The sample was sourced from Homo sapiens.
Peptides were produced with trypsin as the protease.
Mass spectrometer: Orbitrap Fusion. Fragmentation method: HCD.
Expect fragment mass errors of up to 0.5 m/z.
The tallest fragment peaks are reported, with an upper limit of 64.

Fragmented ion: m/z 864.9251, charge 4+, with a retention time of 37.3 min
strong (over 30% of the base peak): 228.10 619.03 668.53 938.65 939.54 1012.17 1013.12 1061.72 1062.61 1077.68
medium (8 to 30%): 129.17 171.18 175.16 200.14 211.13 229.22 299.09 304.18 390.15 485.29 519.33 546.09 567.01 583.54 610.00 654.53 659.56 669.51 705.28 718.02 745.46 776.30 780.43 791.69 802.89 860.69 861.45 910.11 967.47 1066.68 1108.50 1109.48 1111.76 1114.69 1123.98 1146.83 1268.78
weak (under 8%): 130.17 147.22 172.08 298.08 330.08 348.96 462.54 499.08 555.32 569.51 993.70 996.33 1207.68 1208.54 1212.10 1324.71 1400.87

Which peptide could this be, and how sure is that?
VQATEKHQDQAVVFGVDDNQDYNRPVINEK
Chance of being right: 99%
Also possible: nothing close

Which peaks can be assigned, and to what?
129.17 is y1-H2O+, 147.22 is y1+, 200.14 is a2+, 211.13 is b2-NH3+, 228.10 is b2+, 299.09 is b3+, 390.15 is y3+, 485.29 is y4-H2O+ or y8++, 519.33 is b9++, 567.01 is y9++, 583.54 is b10++, 619.03 is b11++, 668.53 is b12++, 718.02 is b13++, 745.46 is y12++, 776.30 is b7-H2O+, 791.69 is b14++, 802.89 is y13++, 910.11 is y15++, 938.65 is y16++, 1012.17 is y17++, 1061.72 is y18++, 1077.68 is y28+++, 1146.83 is y20++, 1400.87 is y24++

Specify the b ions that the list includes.
b2, b3, b9, b10, b11, b12, b13 and b14.